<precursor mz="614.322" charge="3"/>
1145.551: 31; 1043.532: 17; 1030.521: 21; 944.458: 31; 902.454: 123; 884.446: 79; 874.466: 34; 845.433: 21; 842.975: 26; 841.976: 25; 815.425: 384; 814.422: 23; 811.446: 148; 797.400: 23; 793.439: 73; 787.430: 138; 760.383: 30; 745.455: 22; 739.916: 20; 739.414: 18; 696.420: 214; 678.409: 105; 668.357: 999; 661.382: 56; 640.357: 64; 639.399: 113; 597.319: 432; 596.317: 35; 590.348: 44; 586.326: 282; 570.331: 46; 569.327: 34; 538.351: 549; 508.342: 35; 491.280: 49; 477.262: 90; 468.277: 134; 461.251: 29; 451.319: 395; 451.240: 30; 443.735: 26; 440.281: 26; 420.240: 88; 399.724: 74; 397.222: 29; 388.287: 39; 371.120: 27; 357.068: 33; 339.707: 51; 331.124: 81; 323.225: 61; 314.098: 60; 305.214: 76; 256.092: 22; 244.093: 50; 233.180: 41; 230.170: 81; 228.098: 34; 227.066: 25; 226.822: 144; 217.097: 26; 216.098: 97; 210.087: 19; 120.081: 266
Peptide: (tmtpro)-YEAFSQDGTSK(tmtpro)
Reliability: almost certain
Close rivals: none close
Formula: C69[13C]14H127N15[15N]4O27 | Monoisotopic mass: 1839.9500 Da | Bond coverage: 10 of 10 | Protein: Uncharacterized protein (Bd0454, Q6MQL1) | Protein's organism: Bdellovibrio bacteriovorus | Residues the ladder does not order: none
Assigned peaks: Imm-F 120.08, int. SQ 216.10, int. QD 244.09, cleaved tag 305.21, int. SQD 331.12, y4-H2O^2 339.71, y5-H2O^2 397.22, a1 440.28, y1 451.32, y6-H2O^2 461.25, b1 468.28, y2 538.35, a2 569.33, b2 597.32, y3 639.40, a3 640.36, b3 668.36, y4-H2O 678.41, y4 696.42, a4 787.43, y5-H2O 793.44, y5 811.45, b4 815.43, a5 874.47, b5-H2O 884.45, b5 902.45, b6 1030.52, b7 1145.55

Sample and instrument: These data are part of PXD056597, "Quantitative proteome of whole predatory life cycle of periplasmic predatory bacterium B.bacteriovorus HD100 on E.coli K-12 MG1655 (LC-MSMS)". This one is from Bdellovibrio bacteriovorus HD100. Recorded for this sample: strain: HD100 and K-12 MG1655; material: cell pellet; genotype: wild type; medium: Ca/HEPES buffer. Cleavage enzyme: trypsin. Which instrument? Orbitrap Fusion Lumos.